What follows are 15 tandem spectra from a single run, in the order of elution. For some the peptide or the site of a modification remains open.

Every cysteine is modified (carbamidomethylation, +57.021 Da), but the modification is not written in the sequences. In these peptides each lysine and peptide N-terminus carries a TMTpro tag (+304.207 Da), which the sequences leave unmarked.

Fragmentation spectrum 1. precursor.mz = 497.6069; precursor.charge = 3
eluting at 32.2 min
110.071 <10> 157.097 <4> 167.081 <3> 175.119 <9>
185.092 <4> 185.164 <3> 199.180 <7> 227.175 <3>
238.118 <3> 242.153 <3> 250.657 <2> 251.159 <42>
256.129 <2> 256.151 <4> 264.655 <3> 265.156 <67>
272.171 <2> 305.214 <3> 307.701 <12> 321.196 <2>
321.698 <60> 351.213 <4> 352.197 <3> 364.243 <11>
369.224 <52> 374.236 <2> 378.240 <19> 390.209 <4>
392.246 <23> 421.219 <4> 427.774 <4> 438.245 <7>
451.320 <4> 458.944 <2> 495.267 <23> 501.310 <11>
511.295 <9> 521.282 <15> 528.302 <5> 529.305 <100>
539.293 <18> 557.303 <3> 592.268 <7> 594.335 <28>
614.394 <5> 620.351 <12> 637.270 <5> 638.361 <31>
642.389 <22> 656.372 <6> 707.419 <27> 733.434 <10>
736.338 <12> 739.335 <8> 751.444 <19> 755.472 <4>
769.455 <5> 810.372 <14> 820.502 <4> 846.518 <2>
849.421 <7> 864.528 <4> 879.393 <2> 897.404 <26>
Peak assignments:
y1 +R	175.119
y2 +P	272.171
y3 +P	369.224
y5 +TS[Phospho]	637.270
y6 +V	736.338
y7 +I	849.421
b1 +S	392.246
b2 +H	529.305
b2^2	265.156
b3 +L	642.389
b3^2	321.698
b4 +I	755.472
b4^2	378.240
b5^2 +V	427.774
y3-H2O	351.213
y3-NH3	352.197
y4-H3PO4	438.245
y5-H3PO4	539.293
y6-H3PO4	638.361
y7-H3PO4	751.444
y8-H3PO4	864.528
b2-H2O	511.295
b2-H2O^2	256.151
a2	501.310
a3	614.394
int. LI-CO	199.180
int. LI	227.175
H immonium	110.071
intact tag	305.214
Peptide call: SHLIVTS[Phospho]PPR (very high, 98%)

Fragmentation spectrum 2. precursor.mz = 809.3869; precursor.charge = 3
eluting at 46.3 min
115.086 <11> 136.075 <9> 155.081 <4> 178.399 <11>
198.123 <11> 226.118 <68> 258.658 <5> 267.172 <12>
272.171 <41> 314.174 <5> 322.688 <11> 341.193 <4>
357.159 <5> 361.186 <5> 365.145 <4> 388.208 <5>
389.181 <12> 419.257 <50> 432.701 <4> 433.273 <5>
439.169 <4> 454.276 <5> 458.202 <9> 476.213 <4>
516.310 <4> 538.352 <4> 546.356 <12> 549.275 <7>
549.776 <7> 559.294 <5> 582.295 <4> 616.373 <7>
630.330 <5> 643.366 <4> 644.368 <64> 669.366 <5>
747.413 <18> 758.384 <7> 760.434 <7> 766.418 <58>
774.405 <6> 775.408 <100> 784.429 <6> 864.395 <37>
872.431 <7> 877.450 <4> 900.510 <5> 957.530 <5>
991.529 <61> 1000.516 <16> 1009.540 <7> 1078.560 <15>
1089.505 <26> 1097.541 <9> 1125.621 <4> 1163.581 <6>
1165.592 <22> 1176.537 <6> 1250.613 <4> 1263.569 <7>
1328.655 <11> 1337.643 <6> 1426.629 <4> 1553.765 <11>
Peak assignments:
y2 +PR	272.171
y3 +S[Phospho]	439.169
y8	864.395
y8^2	432.701
y10 +PQ	1089.505
y11 +S	1176.537
y12 +S	1263.569
y13 +Y	1426.629
b1 +N	419.257
b2 +P	516.310
b3 +Q	644.368
b4 +M	775.408
b6 +PQ	1000.516
b7 +Y	1163.581
b8 +S	1250.613
b9 +S	1337.643
y3-H3PO4	341.193
y4-H3PO4	454.276
y7-H3PO4	669.366
y8-H3PO4	766.418
y10-H3PO4	991.529
y11-H3PO4	1078.560
y12-H3PO4	1165.592
y13-H3PO4	1328.655
y15-H3PO4	1553.765
b4-NH3	758.384
a3	616.373
a4	747.413
int. PG	155.081
int. PQ-CO	198.123
int. PQ	226.118
int. PQM	357.159
int. PQY	389.181
int. PQYS	476.213
Y immonium	136.075
Peptide call: NPQMPQYSSPQPGSALS[Phospho]PR (very high, 99%)

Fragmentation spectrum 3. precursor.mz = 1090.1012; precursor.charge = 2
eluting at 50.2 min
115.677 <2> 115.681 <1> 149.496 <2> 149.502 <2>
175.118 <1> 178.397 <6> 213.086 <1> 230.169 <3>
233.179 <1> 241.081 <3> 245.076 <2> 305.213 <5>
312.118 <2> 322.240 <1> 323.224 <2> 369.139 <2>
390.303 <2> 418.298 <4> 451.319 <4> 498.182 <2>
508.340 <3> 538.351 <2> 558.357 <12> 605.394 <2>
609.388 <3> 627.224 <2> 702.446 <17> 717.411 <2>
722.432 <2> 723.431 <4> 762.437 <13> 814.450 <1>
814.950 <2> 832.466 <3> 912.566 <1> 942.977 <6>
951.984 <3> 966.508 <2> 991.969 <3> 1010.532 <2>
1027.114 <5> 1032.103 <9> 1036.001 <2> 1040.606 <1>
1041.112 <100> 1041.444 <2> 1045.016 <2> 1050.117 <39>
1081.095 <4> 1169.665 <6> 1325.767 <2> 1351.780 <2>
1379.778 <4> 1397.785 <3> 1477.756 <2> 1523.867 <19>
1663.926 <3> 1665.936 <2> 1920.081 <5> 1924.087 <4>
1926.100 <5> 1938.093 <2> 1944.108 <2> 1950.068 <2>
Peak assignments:
y1 +K	451.319
y2 +G	508.340
y3 +P	605.394
y4 +P	702.446
y8	1169.665
y9 +R	1325.767
y11 +PT	1523.867
y11^2	762.437
b1 +I	418.298
b6	1010.532
b10	1477.756
y13-H3PO4	1663.926
y13-H3PO4^2	832.466
b3-H3PO4	558.357
b10-H3PO4	1379.778
a1	390.303
parent-H3PO4^2	1041.112
parent-H2O^2	1081.095
intact tag	305.213
Peptide call: IGT[Phospho]PTRPCPLPPGK (very high, 99%)

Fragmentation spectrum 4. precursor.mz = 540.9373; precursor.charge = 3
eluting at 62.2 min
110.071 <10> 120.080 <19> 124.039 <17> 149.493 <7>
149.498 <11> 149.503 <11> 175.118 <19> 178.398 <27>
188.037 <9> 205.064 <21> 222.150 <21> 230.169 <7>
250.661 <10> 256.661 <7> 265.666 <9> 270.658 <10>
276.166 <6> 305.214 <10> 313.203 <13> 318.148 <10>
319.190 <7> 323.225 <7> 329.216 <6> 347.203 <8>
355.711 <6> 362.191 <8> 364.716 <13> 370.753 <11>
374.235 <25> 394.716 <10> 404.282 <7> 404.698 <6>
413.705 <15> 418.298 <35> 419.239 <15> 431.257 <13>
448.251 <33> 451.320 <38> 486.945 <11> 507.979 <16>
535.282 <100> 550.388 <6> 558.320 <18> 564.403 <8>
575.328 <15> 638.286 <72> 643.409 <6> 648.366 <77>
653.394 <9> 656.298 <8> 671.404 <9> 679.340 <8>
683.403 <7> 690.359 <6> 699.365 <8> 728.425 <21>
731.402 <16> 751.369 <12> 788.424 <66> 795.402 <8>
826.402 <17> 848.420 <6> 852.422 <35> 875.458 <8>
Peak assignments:
y1 +R	175.118
y2 +T	276.166
y3 +A	347.203
y4 +T	448.251
y5 +S	535.282
y6 +L	648.366
y7 +M[Oxidation]	795.402
y8 +G	852.422
b3 +S[Phospho]PS	656.298
b5 +LG	826.402
y7-CH4SO	731.402
y8-CH4SO	788.424
b3-H3PO4	558.320
b3-H2O	638.286
b4-H3PO4	671.404
b4-H2O	751.369
b5-H3PO4	728.425
b6-H3PO4	875.458
int. GM[Oxidation]	205.064
int. LGM[Oxidation]	318.148
intact tag	305.214
Peptide call: S[Phospho]PSLGM[Oxidation]LSTATR (very high, 99%)

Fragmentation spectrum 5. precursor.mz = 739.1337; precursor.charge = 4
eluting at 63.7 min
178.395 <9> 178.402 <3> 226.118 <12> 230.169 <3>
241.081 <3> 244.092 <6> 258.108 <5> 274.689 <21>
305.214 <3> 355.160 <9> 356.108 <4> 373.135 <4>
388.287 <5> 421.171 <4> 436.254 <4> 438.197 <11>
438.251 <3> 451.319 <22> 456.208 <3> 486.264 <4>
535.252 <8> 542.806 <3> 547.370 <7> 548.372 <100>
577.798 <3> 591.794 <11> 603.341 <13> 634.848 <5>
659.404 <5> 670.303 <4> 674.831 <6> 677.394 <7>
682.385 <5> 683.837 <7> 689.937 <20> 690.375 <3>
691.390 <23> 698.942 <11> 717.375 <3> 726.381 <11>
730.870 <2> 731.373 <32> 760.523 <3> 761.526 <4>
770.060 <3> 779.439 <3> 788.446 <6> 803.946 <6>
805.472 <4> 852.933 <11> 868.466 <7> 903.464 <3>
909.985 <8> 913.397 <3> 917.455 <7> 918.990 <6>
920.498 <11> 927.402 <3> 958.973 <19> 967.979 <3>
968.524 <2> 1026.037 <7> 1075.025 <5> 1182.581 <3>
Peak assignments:
y1 +K	451.319
y2 +P	548.372
y2^2	274.689
y4 +QE	805.472
y5 +D	920.498
b6	913.397
b7^2 +R	535.252
b8 +I	1182.581
b8^2	591.794
b10^2 +PS	683.837
b13^2 +LPQ	852.933
b14^2 +E	917.455
b15^2 +T	967.979
b17^2 +VD	1075.025
y3-H2O	659.404
y4-NH3	788.446
y5-NH3	903.464
b4-H3PO4	603.341
b7-H3PO4^2	486.264
b8-H3PO4^2	542.806
b10-H3PO4^2	634.848
b10-H2O^2	674.831
b11-H3PO4^2	691.390
b11-H2O^2	731.373
b13-H3PO4^2	803.946
b14-H3PO4^2	868.466
b15-H3PO4^2	918.990
b15-H2O^2	958.973
b16-H3PO4^2	968.524
b17-H3PO4^2	1026.037
int. PQ	226.118
int. DQ	244.092
int. QE	258.108
int. PQE	355.160
int. DQE	373.135
int. PQET	456.208
int. PQETVD	670.303
intact tag	305.214
Peptide call: ASAS[Phospho]PDRIPSLPQETVDQEPK (high, 90%); else AS[Phospho]ASPDRIPSLPQETVDQEPK (very low, 10%)

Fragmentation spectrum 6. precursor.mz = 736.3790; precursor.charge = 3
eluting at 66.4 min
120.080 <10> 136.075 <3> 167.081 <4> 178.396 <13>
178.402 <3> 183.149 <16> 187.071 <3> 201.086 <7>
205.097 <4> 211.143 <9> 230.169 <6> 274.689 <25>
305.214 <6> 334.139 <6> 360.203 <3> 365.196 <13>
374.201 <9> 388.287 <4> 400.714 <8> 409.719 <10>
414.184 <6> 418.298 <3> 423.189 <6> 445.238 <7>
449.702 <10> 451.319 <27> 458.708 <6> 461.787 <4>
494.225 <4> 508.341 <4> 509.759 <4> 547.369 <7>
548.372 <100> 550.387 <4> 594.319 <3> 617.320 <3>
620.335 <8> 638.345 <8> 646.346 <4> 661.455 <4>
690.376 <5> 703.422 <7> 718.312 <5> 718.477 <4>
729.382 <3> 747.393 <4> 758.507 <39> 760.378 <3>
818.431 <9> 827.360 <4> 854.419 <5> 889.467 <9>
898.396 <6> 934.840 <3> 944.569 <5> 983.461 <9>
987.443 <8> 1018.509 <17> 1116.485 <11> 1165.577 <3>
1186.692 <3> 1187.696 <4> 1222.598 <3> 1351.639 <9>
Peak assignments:
y1 +K	451.319
y2 +P	548.372
y2^2	274.689
y3 +L	661.455
y4 +P	758.507
y6 +GE	944.569
b7	987.443
b8 +E	1116.485
b4-H3PO4	646.346
b5-H3PO4	747.393
b5-H2O	827.360
b6-H3PO4	818.431
b6-H2O	898.396
b7-H3PO4	889.467
b8-H3PO4	1018.509
b9-H3PO4	1165.577
b10-H3PO4	1222.598
b11-H3PO4	1351.639
int. PL-CO	183.149
int. GE	187.071
int. AE	201.086
int. FG	205.097
int. PL	211.143
int. EFG	334.139
F immonium	120.080
intact tag	305.214
Peptide call: SAS[Phospho]NTAAEFGEPLPK (low, 55%); else S[Phospho]ASNTAAEFGEPLPK (low, 40%)

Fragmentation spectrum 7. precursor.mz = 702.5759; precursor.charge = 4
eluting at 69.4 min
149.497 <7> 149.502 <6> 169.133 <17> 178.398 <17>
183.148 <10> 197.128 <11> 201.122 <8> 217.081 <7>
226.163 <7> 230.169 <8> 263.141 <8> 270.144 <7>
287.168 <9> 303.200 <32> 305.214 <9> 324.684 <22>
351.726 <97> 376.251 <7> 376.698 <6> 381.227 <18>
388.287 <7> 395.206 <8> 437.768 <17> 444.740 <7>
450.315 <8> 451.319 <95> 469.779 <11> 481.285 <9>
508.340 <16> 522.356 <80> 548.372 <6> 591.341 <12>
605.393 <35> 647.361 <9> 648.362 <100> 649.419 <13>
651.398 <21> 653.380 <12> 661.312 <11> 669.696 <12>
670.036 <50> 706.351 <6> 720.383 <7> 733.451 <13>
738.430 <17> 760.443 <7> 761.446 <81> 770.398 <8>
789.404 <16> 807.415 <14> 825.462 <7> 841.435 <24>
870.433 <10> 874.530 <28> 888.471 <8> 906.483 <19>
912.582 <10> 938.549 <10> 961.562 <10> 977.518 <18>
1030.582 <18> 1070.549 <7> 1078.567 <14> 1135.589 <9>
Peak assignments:
y1 +K	451.319
y1^2	226.163
y2 +A	522.356
y3 +E	651.398
y4 +S	738.430
y5 +S	825.462
b1 +A	376.251
b3 +SQ	591.341
b4 +G	648.362
b5 +L	761.446
b6 +L	874.530
b7 +S	961.562
b8-H3PO4	1030.582
a5	733.451
intact tag	305.214
Peptide call: ASQGLLSS[Phospho]IENS[Phospho]ESDSSEAK (low, 40%); else ASQGLLSS[Phospho]IENSES[Phospho]DSSEAK (very low, 25%); else ASQGLLSSIENS[Phospho]ES[Phospho]DSSEAK (very low, 25%)

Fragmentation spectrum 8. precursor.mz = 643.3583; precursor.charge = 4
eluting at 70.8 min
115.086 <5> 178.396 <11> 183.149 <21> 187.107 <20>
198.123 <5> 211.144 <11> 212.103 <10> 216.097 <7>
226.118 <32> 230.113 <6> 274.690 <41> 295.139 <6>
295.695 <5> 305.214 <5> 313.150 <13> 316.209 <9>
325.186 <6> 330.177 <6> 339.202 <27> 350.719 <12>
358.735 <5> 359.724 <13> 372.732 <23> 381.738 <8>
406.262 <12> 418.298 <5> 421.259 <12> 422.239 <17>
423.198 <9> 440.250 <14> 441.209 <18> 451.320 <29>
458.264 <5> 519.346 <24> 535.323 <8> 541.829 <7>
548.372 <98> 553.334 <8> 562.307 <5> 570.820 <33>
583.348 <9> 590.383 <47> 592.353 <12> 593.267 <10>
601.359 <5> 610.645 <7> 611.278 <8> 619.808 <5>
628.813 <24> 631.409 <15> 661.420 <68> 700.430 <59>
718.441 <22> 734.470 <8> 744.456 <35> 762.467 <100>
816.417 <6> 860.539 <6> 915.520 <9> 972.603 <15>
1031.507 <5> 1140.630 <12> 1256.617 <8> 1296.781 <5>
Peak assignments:
y1 +K	451.320
y2 +P	548.372
y2^2	274.690
y4 +ST[Phospho]	816.417
y6 +SQ	1031.507
y8 +PQ	1256.617
y8^2	628.813
b1 +T	406.262
b2 +I	519.346
b3 +A	590.383
b4 +A	661.420
b5 +T	762.467
b7 +PI	972.603
y3-H3PO4	631.409
y3-H3PO4^2	316.209
y4-H3PO4	718.441
y4-H3PO4^2	359.724
y8-H2O^2	619.808
b5-H2O	744.456
b10-H2O	1296.781
a5	734.470
int. PI-CO	183.149
int. PQ-CO	198.123
int. PI	211.144
int. QT-H2O	212.103
int. QS	216.097
int. PQ	226.118
int. QT	230.113
int. PQS-H2O	295.139
int. PQS	313.150
int. PIQ	339.202
int. TPIQ	440.250
int. PQSQ	441.209
int. PIQTL	553.334
intact tag	305.214
Peptide call: TIAATPIQTLPQSQST[Phospho]PK (very high, 99%)

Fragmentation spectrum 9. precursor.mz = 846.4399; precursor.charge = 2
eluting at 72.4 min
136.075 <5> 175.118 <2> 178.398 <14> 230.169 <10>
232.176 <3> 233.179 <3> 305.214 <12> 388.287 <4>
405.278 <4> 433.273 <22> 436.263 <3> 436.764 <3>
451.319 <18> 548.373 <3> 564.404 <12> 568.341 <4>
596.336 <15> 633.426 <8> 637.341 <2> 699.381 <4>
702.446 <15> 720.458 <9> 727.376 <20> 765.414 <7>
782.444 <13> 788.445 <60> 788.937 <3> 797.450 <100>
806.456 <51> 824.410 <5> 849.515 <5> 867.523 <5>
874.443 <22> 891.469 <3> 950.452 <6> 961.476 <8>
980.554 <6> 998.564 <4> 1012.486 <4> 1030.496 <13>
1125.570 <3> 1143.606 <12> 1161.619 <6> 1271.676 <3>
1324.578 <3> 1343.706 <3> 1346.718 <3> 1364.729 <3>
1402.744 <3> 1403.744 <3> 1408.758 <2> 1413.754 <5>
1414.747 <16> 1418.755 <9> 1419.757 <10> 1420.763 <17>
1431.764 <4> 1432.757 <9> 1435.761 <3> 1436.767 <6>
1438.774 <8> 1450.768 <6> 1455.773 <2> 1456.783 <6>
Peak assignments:
y1 +K	451.319
y2 +L	564.404
b1 +Q	433.273
b2 +Y	596.336
b3 +M	727.376
b4 +F	874.443
b5 +S	961.476
y3-H3PO4	633.426
y4-H3PO4	720.458
y5-H3PO4	867.523
y6-H3PO4	998.564
y7-H3PO4	1161.619
b6-H3PO4	1030.496
a1	405.278
a2	568.341
a3	699.381
parent-H3PO4^2	797.450
Y immonium	136.075
intact tag	305.214
Peptide call: QYMFSS[Phospho]LK (very high, 99%)

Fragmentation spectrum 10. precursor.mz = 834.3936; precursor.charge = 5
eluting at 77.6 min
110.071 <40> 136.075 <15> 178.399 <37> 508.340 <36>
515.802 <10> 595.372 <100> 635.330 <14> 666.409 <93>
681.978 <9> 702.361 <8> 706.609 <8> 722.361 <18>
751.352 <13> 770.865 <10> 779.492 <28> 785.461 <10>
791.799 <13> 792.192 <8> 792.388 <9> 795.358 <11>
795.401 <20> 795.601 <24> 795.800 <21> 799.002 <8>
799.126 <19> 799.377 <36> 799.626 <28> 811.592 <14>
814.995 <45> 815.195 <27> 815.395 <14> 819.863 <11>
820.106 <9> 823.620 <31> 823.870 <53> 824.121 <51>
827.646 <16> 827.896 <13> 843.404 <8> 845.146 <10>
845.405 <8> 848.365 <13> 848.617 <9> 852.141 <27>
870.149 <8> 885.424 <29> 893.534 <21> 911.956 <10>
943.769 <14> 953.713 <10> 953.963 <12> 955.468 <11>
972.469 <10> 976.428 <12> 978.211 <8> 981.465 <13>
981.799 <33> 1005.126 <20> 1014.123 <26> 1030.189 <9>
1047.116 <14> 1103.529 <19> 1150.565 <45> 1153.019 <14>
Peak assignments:
y2 +GK	508.340
y3 +S	595.372
y4 +A	666.409
y5 +L	779.492
y6 +N	893.534
y7^2 +H	515.802
b3 +SQD	635.330
b4 +S	722.361
b5 +Y	885.424
b10^2	751.352
b8-H3PO4	1150.565
b10-H3PO4^2	702.361
H immonium	110.071
Y immonium	136.075
Peptide call: SQDSYPVS[Phospho]PRPFSS[Phospho]PSMSPSHGMNIHNLASGK (very low, 35%); else SQDSYPVS[Phospho]PRPFSSPSMS[Phospho]PSHGMNIHNLASGK (very low, 25%); else SQDSYPVS[Phospho]PRPFSSPSMSPS[Phospho]HGMNIHNLASGK (very low, 10%); else SQDSYPVS[Phospho]PRPFS[Phospho]SPSMSPSHGMNIHNLASGK (very low, 10%)

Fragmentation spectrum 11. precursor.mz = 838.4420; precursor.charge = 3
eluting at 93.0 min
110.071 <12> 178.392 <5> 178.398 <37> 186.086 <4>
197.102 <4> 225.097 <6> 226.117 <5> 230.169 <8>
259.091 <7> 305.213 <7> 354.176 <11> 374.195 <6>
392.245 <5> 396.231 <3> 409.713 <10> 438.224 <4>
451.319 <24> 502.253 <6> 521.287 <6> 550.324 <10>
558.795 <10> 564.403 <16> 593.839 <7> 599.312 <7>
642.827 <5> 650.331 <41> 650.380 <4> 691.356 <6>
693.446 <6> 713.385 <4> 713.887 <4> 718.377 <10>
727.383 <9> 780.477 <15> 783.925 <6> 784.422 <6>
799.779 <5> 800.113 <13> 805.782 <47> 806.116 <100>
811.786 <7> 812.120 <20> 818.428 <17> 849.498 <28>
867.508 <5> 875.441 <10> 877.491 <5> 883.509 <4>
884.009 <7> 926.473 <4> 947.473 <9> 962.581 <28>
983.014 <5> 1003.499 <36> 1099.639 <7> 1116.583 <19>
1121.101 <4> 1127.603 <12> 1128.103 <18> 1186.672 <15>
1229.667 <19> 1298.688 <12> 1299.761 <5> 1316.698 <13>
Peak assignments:
y1 +K	451.319
y2 +L	564.403
y3 +E	693.446
y4 +S	780.477
y5 +S[Phospho]	947.473
y7^2 +HL	599.312
y8^2 +S	642.827
b1 +S	392.245
b2 +E	521.287
b3 +E	650.331
b5 +PA	818.428
b6 +G	875.441
b7 +Q	1003.499
b8 +I	1116.583
b9 +L	1229.667
b10 +S	1316.698
b11^2 +H	727.383
b12^2 +L	783.925
y5-H3PO4	849.498
y6-H3PO4	962.581
y7-H3PO4	1099.639
y7-H3PO4^2	550.324
y8-H3PO4	1186.672
y8-H3PO4^2	593.839
y9-H3PO4	1299.761
y9-H3PO4^2	650.380
y14-H3PO4^2	883.509
b10-H2O	1298.688
b11-H2O^2	718.377
b15-H3PO4^2	926.473
b16-H3PO4^2	983.014
parent-H3PO4^3	805.782
int. GQ	186.086
int. SH-CO	197.102
int. SH	225.097
int. PAG	226.117
int. EE	259.091
int. PAGQ	354.176
H immonium	110.071
intact tag	305.213
b12^2 13C	784.422
parent-H3PO4^3 13C	806.116
y14-H3PO4^2 13C	884.009
Peptide call: SEEPAGQILSHLS[Phospho]SELK (high, 95%)

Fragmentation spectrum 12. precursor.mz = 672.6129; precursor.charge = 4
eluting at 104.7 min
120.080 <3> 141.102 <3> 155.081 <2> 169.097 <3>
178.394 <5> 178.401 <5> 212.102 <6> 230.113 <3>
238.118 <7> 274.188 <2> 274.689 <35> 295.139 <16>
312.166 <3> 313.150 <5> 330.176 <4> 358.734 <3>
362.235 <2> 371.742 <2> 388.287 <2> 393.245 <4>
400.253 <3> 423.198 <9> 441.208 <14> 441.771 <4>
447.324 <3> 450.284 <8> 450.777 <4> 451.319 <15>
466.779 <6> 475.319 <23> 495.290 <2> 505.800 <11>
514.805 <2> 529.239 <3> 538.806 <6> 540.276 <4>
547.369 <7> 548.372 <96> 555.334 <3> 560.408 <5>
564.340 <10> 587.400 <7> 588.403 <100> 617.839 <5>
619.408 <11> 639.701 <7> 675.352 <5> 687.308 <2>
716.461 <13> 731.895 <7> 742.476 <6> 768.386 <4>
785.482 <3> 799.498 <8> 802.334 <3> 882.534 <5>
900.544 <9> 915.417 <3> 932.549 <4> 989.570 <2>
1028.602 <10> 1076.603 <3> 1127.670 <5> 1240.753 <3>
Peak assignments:
y1 +K	451.319
y2 +P	548.372
y2^2	274.689
y3 +A	619.408
y4 +P	716.461
y4^2	358.734
b1 +G	362.235
b2 +L	475.319
b3 +L	588.403
b5 +PG	742.476
b6 +G	799.498
b7 +T	900.544
b8 +Q	1028.602
b9 +V	1127.670
b10 +L	1240.753
y5-H3PO4	785.482
y5-H3PO4^2	393.245
y6-H3PO4	932.549
y6-H3PO4^2	466.779
y7-H3PO4	989.570
y7-H3PO4^2	495.290
y8-H3PO4	1076.603
y8-H3PO4^2	538.806
y10-H3PO4^2	617.839
y11-H3PO4^2	675.352
y12-H3PO4^2	731.895
b7-H2O	882.534
a2	447.324
a3	560.408
int. PA-CO	141.102
int. PG	155.081
int. PA	169.097
int. PGG	212.102
int. TQ	230.113
int. PGGT	313.150
int. PGGTQ	441.208
int. PGGTQV	540.276
F immonium	120.080
Peptide call: GLLPGGTQVLDGTSGFS[Phospho]PAPK (very high, 99%)

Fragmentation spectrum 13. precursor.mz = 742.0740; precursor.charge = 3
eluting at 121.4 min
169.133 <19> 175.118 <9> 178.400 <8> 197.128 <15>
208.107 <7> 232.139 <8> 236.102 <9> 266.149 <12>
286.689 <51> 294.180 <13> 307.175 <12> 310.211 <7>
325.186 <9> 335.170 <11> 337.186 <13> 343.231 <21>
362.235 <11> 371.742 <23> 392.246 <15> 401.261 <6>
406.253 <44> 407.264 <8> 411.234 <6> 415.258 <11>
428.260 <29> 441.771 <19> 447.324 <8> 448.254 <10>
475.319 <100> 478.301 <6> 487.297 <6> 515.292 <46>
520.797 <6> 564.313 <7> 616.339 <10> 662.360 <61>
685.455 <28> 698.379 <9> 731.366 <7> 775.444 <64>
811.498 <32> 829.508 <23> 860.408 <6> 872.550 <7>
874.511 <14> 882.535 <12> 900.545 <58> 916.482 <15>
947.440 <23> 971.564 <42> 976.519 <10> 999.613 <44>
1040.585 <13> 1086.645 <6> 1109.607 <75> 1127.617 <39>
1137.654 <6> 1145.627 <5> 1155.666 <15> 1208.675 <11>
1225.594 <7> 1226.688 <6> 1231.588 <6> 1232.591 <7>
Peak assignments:
y1 +R	175.118
y2 +G	232.139
y4 +PV	428.260
y5 +S	515.292
y6 +F	662.360
y7 +L	775.444
y8 +V	874.511
y9 +P	971.564
y11 +SS[Phospho]	1225.594
b1 +G	362.235
b2 +L	475.319
b4 +PL	685.455
b6 +GS	829.508
b7 +A	900.545
b8 +V	999.613
b9 +S	1086.645
y4-NH3	411.234
y10-H3PO4	1040.585
y10-H3PO4^2	520.797
y11-H3PO4	1127.617
y11-H3PO4^2	564.313
y12-H3PO4	1226.688
b6-H2O	811.498
b7-H2O	882.535
b10-H3PO4	1155.666
a2	447.324
a7	872.550
int. PV-CO	169.133
int. PV	197.128
int. PVL	310.211
Peptide call: GLPLGSAVSS[Phospho]PVLFSPVGR (very high, 99%)

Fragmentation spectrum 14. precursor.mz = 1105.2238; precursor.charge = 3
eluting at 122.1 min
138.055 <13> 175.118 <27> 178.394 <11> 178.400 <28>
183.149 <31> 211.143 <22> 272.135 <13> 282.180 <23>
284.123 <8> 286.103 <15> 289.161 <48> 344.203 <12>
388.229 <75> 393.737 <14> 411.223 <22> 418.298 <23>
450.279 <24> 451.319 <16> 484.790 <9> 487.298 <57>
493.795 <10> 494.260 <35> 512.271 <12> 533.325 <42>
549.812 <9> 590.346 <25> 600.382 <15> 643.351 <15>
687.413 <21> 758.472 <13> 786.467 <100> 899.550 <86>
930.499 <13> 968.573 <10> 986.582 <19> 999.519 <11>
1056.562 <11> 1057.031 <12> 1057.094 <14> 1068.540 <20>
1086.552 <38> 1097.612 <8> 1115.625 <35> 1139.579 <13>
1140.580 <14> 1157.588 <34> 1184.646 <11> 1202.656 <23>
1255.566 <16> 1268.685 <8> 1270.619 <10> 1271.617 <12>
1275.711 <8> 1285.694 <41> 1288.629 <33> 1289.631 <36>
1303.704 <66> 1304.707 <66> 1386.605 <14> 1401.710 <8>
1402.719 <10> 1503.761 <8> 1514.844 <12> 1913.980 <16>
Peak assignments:
y1 +R	175.118
y2 +N	289.161
y3 +V	388.229
y4 +V	487.298
y5 +L	600.382
y8 +NES	930.499
y11 +ASS[Phospho]	1255.566
y12 +M	1386.605
b1 +I	418.298
b2 +D	533.325
b3 +G	590.346
b5 +PV	786.467
b6 +I	899.550
b7 +S	986.582
b8 +E	1115.625
b9 +S	1202.656
b10 +T	1303.704
y2-NH3	272.135
y9-H3PO4	999.519
y10-H3PO4	1086.552
y11-H3PO4	1157.588
y12-H3PO4	1288.629
y13-H3PO4	1401.710
b7-H2O	968.573
b8-H2O	1097.612
b9-H2O	1184.646
b10-H2O	1285.694
a5	758.472
a10	1275.711
int. PI-CO	183.149
int. PI	211.143
int. PIA	282.180
int. PIAE	411.223
int. PIAET	512.271
y12-H3PO4 13C	1289.631
b10 13C	1304.707
y13-H3PO4 13C	1402.719
Peptide call: IDGPVISESTPIAETIMASS[Phospho]NESLVVNR (high, 95%)

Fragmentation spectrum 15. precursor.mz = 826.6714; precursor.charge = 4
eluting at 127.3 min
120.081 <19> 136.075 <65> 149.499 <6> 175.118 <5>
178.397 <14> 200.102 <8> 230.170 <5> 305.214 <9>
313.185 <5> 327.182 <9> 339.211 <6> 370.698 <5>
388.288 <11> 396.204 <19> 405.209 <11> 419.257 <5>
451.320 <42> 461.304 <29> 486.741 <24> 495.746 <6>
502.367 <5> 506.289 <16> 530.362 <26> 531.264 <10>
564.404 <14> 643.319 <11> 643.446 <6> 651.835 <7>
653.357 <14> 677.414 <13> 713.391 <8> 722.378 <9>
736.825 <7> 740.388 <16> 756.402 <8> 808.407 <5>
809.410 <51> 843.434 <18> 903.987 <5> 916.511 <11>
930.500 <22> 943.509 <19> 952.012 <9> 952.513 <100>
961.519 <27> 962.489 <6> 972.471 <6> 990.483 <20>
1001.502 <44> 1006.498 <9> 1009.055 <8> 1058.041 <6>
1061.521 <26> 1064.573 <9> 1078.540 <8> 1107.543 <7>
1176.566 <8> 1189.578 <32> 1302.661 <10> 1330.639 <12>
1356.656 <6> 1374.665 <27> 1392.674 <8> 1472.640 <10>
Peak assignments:
y1 +R	175.118
y5	643.319
y6 +L	756.402
y7 +S	843.434
y8 +Y	1006.498
y9 +T	1107.543
y12 +PTS[Phospho]	1472.640
y12^2	736.825
y14^2 +PK	1001.502
y15^2 +L	1058.041
b1 +N	419.257
b2 +S	506.289
b3 +F	653.357
b4 +S	740.388
b6 +SY	990.483
b7 +A	1061.521
b8 +Q	1189.578
b9 +L	1302.661
b11^2 +PK	916.511
y10-H3PO4	1176.566
y12-H3PO4	1374.665
y13-H3PO4^2	903.987
y14-H3PO4^2	952.513
y15-H3PO4^2	1009.055
b4-H2O	722.378
b5-H2O	809.410
b6-H2O	972.471
a6	962.489
int. AQ	200.102
int. AQL	313.185
int. PK-CO	502.367
int. PK	530.362
int. LPK	643.446
F immonium	120.081
Y immonium	136.075
intact tag	305.214
Peptide call: NSFSSYAQLPKPTS[Phospho]TYSLSSFFR (high, 90%); else NSFSSYAQLPKPT[Phospho]STYSLSSFFR (very low, 5%)

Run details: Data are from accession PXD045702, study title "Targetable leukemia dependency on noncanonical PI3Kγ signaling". Sample origin: Homo sapiens. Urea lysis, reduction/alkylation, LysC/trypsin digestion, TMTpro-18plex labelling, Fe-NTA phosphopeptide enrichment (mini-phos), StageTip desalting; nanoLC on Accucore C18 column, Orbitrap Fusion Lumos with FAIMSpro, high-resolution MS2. Sample details: extract: phosphopeptide enrichment (Fe-NTA). The sample was digested using trypsin. Fragmentation: HCD; instrument: Orbitrap Fusion Lumos.